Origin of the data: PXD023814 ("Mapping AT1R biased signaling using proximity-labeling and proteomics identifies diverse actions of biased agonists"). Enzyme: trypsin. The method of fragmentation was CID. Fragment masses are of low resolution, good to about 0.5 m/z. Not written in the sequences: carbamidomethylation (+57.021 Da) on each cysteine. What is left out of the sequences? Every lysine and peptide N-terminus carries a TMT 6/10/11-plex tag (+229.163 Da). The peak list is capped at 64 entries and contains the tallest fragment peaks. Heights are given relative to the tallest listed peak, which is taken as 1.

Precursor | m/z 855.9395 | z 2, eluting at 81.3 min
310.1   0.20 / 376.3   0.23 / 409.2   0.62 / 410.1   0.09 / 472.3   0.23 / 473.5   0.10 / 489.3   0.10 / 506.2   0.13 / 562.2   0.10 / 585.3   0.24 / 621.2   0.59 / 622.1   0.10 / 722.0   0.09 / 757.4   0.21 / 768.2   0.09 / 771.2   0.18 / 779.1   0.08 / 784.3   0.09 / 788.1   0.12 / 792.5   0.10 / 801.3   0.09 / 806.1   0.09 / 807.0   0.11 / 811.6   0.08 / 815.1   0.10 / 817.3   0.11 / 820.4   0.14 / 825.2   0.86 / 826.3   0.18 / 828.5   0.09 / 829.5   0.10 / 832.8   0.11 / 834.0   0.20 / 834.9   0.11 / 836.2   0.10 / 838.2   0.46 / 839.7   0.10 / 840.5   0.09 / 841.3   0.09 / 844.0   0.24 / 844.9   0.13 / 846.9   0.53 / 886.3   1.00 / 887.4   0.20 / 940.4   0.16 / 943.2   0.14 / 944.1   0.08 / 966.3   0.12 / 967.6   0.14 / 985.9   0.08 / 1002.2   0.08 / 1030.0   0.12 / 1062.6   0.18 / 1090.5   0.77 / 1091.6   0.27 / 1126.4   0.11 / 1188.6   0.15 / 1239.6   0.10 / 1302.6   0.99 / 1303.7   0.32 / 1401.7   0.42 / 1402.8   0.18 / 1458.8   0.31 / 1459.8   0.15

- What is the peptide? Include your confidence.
  LEIWDGFPDVGPH (prob. 0.99)

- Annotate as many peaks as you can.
  y3 = 310.1, y4 = 409.2, y4 iso1 = 410.1, b2 = 472.3, y5-H2O = 506.2, b3 = 585.3, y6 = 621.2, y6 iso1 = 622.1, y7 = 768.2, b4 = 771.2, y8 = 825.2, y8 iso1 = 826.3, precursor-H2O^2 = 846.9, b5 = 886.3, b5 iso1 = 887.4, y9 = 940.4, b7 = 1090.5, b7 iso1 = 1091.6, y10 = 1126.4, y11 = 1239.6, b9 = 1302.6, b9 iso1 = 1303.7, b10 = 1401.7, b10 iso1 = 1402.8, b11 = 1458.8, b11 iso1 = 1459.8